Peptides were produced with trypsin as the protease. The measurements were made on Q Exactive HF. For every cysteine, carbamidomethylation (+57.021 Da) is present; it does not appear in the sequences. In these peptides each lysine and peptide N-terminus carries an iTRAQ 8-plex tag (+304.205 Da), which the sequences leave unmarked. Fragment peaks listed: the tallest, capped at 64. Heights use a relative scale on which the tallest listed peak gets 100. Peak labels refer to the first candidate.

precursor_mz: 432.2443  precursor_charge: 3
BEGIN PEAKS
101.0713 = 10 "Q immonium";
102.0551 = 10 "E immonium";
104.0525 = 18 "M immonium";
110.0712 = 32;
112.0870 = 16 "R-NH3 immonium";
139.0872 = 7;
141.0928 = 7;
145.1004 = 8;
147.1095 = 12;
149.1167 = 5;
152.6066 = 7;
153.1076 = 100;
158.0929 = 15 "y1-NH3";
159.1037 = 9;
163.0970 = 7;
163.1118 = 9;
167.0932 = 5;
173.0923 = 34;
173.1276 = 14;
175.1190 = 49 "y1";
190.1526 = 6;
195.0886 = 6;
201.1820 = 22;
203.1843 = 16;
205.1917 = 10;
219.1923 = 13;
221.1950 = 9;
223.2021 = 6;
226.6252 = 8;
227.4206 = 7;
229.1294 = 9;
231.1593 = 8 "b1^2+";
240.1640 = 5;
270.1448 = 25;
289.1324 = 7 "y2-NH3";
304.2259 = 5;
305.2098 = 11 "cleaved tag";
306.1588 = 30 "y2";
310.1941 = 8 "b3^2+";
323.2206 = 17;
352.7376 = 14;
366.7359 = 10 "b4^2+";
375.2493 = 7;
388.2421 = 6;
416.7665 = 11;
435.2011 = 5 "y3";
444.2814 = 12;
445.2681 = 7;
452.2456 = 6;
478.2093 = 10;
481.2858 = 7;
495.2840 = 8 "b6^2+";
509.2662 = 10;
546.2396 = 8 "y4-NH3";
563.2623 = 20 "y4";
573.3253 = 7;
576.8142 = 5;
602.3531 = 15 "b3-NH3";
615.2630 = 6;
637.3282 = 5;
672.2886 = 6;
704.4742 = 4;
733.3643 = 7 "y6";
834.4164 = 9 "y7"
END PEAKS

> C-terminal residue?
R, that is, arginine.

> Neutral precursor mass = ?
Neutral mass = 3 × (m/z − 1.00728) = 1293.711 Da.

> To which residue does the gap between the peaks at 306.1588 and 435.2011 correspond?
Taking the difference yields 129.0423, in agreement with glutamate (E), residue mass 129.0426.

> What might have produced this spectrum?
RTGIQEMR
Estimated confidence: 99%